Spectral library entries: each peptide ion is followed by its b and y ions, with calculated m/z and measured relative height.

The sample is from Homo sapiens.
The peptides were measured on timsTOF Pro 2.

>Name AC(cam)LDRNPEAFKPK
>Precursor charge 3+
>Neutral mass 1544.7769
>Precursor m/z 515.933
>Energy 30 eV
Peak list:
244.166 <62> = y2
365.669 <44> = b6²⁺
372.261 <84> = y3
408.734 <80> = y7²⁺
414.195 <7> = b7²⁺
519.329 <43> = y4
590.366 <88> = y5
601.320 <60> = y10²⁺
616.287 <32> = b5
657.862 <100> = y11²⁺
700.343 <55> = b12²⁺
719.409 <38> = y6
730.330 <44> = b6
737.877 <78> = y12²⁺
827.383 <30> = b7
930.504 <46> = y8
956.425 <71> = b8
1174.531 <37> = b10

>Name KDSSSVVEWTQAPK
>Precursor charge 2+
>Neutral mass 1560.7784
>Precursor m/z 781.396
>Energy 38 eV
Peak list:
443.261 <22> = y4
505.225 <52> = b5
544.309 <57> = y5
604.294 <63> = b6
703.362 <36> = b7
730.388 <30> = y6
832.405 <64> = b8
859.431 <39> = y7
958.499 <21> = y8
1018.484 <80> = b9
1119.532 <100> = b10
1247.590 <40> = b11
1433.691 <65> = y13

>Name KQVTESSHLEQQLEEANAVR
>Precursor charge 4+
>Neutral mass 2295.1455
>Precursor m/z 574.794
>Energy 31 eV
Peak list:
274.187 <53> = y2
345.224 <31> = y3
449.225 <40> = b8²⁺
457.277 <43> = b4
459.267 <33> = y4
505.767 <40> = b9²⁺
530.305 <33> = y5
570.288 <60> = b10²⁺
579.299 <66> = y10²⁺
586.320 <27> = b5
634.318 <90> = b11²⁺
659.347 <87> = y6
698.347 <100> = b12²⁺
754.889 <43> = b13²⁺
760.384 <25> = b7
788.390 <64> = y7
812.408 <50> = y14²⁺
819.410 <48> = b14²⁺
855.924 <9> = y15²⁺
897.442 <24> = b8
901.474 <35> = y8
1029.532 <40> = y9
1139.569 <28> = b10
1267.628 <29> = b11

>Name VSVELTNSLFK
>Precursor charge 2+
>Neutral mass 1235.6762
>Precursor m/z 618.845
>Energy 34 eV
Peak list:
407.265 <44> = y3
415.219 <59> = b4
494.297 <36> = y4
608.340 <25> = y5
709.388 <100> = y6
822.472 <89> = y7
830.425 <54> = b8
951.515 <46> = y8
1050.583 <32> = y9
1137.615 <37> = y10

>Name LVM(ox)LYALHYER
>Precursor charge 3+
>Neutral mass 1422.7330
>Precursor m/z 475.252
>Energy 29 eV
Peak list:
302.646 <100> = y4²⁺
360.195 <45> = b3
467.225 <71> = y3
476.238 <71> = y7²⁺
479.265 <65> = b8²⁺
532.780 <85> = y8²⁺
604.284 <41> = y4
636.343 <51> = b5
655.832 <45> = y10²⁺
707.380 <49> = b6
717.368 <65> = y5
788.405 <83> = y6
951.468 <42> = y7
1064.552 <27> = y8

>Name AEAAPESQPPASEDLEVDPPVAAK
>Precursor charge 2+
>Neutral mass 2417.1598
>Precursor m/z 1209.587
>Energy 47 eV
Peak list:
440.214 <53> = b5
569.257 <66> = b6
582.361 <77> = y6
656.289 <54> = b7
697.388 <57> = y7
784.347 <49> = b8
881.400 <100> = b9
1038.583 <51> = y10
1049.490 <49> = b11
1153.610 <37> = y11

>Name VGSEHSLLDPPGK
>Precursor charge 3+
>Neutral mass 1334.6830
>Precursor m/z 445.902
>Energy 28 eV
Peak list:
301.187 <71> = y3
398.240 <98> = y4
412.219 <43> = b8²⁺
482.267 <82> = y9²⁺
510.231 <29> = b5
546.788 <47> = y10²⁺
590.304 <37> = y11²⁺
595.296 <23> = b12²⁺
597.263 <58> = b6
618.815 <100> = y12²⁺
626.351 <42> = y6
710.347 <25> = b7
739.435 <24> = y7
826.467 <34> = y8
938.458 <26> = b9
963.526 <25> = y9

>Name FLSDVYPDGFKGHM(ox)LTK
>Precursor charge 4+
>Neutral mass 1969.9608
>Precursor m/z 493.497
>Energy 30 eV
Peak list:
248.160 <65> = y2
261.160 <52> = b2
348.192 <55> = b3
361.245 <61> = y3
463.219 <100> = b4
489.266 <8> = y8²⁺
508.280 <77> = y4
517.776 <87> = y9²⁺
562.287 <70> = b5
575.290 <63> = y10²⁺
623.816 <87> = y11²⁺
635.311 <37> = b11²⁺
702.360 <20> = y6
732.351 <33> = b13²⁺
812.395 <79> = y14²⁺
830.455 <81> = y7
1034.545 <29> = y9
1149.572 <32> = y10

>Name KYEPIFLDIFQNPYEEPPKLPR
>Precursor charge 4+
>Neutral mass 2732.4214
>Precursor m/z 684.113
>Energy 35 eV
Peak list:
354.232 <84> = y6²⁺
385.256 <50> = y3
421.208 <88> = b3
483.274 <47> = y8²⁺
513.351 <67> = y4
564.806 <54> = y9²⁺
610.404 <87> = y5
613.332 <93> = y10²⁺
631.345 <66> = b5
670.354 <71> = y11²⁺
707.456 <95> = y6
778.413 <48> = b6
807.917 <70> = y13²⁺
836.499 <38> = y7
864.459 <46> = y14²⁺
891.497 <19> = b7
949.472 <49> = b15²⁺
965.541 <48> = y8
1006.524 <100> = b8
1119.609 <24> = b9
1128.605 <23> = y9
1225.658 <39> = y10
1394.735 <12> = b11

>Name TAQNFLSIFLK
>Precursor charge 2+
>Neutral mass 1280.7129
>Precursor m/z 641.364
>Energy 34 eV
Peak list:
407.265 <100> = y3
415.194 <58> = b4
520.349 <43> = y4
562.262 <66> = b5
607.381 <87> = y5
720.465 <71> = y6
867.534 <49> = y7
981.577 <68> = y8
1180.672 <81> = y10

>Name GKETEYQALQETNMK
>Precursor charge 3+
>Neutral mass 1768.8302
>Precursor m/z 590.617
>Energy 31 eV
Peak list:
278.153 <39> = y2
315.166 <17> = b3
375.676 <48> = y6²⁺
392.196 <50> = y3
416.214 <55> = b4
418.693 <70> = b7²⁺
454.211 <43> = b8²⁺
467.737 <44> = y8²⁺
493.244 <52> = y4
545.257 <100> = b5
622.286 <68> = y5
639.304 <69> = b11²⁺
677.819 <39> = y11²⁺
708.320 <67> = b6
728.343 <56> = y12²⁺
750.345 <68> = y6
812.370 <27> = b14²⁺
836.378 <48> = b7
863.429 <49> = y7
907.416 <47> = b8
934.466 <65> = y8
1020.500 <45> = b9